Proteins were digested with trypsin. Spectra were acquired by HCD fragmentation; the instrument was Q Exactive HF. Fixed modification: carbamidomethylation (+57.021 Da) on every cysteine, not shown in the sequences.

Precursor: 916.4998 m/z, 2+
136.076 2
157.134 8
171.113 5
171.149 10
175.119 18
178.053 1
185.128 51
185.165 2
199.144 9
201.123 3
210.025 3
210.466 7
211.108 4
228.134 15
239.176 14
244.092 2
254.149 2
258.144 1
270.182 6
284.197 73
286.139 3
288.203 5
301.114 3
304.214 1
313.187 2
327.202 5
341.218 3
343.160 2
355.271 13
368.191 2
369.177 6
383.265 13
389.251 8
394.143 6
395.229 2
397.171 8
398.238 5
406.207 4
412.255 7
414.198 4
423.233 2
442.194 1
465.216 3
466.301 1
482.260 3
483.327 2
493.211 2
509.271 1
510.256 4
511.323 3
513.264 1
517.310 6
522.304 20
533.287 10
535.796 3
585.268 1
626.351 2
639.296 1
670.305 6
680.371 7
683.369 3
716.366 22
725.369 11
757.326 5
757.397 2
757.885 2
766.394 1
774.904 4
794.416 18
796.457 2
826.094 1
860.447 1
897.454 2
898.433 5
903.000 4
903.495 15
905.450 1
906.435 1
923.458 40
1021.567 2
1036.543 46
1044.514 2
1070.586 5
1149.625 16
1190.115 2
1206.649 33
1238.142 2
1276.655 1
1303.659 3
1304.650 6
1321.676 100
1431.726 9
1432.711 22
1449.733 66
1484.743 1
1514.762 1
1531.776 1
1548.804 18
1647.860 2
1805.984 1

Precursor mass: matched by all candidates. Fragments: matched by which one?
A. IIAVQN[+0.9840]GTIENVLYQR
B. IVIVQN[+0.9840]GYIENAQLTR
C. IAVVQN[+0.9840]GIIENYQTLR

The answer is C, IAVVQN[+0.9840]GIIENYQTLR.

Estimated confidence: near certain
Peak assignments:
- 136.076: imm(Y)
- 157.134: a2
- 171.113: int(AV)
- 171.149: int(VV-CO)
- 175.119: y1
- 185.128: b2
- 199.144: int(VV)
- 228.134: int(VQ)
- 244.092: int(QN[+0.9840])
- 270.182: int(AVV)
- 284.197: b3
- 286.139: int(N[+0.9840]GI)
- 288.203: y2
- 301.114: int(QN[+0.9840]G)
- 327.202: int(VVQ)
- 343.160: int(VQN[+0.9840])
- 355.271: a4
- 383.265: b4
- 389.251: y3
- 398.238: int(AVVQ)
- 414.198: int(QN[+0.9840]GI)
- 483.327: a5
- 510.256: y8-NH3^2
- 511.323: b5
- 517.310: y4
- 626.351: b6
- 680.371: y5
- 683.369: b7
- 716.366: y12-H2O^2
- 725.369: y12^2
- 766.394: y13-NH3^2
- 774.904: y13^2
- 794.416: y6
- 796.457: b8
- 905.450: y7-H2O
- 906.435: y7-NH3
- 923.458: y7
- 1036.543: y8
- 1149.625: y9
- 1206.649: y10
- 1303.659: y11-H2O
- 1304.650: y11-NH3
- 1321.676: y11
- 1431.726: y12-H2O
- 1432.711: y12-NH3
- 1449.733: y12
- 1531.776: y13-NH3
- 1548.804: y13
- 1647.860: y14